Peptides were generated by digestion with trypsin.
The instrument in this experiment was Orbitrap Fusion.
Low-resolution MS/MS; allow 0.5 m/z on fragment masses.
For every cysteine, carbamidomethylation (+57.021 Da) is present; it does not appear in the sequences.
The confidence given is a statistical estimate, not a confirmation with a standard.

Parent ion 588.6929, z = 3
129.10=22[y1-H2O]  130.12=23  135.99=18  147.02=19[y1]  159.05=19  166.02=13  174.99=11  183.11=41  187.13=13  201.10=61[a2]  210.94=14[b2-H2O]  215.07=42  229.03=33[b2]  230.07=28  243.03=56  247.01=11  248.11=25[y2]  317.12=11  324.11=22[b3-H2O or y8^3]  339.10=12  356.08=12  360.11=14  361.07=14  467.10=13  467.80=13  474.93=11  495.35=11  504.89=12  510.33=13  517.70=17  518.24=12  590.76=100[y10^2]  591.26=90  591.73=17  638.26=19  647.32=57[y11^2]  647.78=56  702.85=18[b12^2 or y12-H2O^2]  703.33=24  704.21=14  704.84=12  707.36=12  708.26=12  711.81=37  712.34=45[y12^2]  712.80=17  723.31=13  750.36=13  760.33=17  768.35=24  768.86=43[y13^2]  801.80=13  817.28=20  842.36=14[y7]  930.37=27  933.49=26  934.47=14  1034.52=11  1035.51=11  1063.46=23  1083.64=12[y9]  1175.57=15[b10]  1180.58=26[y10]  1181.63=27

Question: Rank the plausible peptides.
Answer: EVIELPLKRPDLLTK (99%)